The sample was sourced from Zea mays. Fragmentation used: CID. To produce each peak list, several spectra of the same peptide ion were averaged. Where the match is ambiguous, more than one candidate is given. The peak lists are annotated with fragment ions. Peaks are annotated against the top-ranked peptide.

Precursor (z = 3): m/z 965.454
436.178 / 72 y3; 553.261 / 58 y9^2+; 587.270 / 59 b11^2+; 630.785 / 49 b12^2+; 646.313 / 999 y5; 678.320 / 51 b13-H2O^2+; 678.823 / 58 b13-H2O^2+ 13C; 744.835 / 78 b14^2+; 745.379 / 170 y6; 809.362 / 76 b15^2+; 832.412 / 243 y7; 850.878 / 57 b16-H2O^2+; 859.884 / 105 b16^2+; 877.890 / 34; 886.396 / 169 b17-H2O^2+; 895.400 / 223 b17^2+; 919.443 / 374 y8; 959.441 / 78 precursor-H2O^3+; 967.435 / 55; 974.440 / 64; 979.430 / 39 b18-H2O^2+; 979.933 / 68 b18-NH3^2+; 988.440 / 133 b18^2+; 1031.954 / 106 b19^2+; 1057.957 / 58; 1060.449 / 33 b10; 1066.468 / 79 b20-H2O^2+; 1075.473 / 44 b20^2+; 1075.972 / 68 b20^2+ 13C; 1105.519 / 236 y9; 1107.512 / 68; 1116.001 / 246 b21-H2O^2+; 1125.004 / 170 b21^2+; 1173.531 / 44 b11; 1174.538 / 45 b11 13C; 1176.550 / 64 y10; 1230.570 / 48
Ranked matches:
- IRDDGQSSSNISLDETAWSSVPLC(cam)EK (confidence 90%)
Modifications: carbamidomethylation on C24; Formula: C120H192N34O47S; Monoisotopic mass: 2893.3400 Da; Share of listed intensity explained: 93%; Bond coverage: 12 of 25; Stretches of unproven order: I1-N10, L13-D14, P22-L23, C24-K26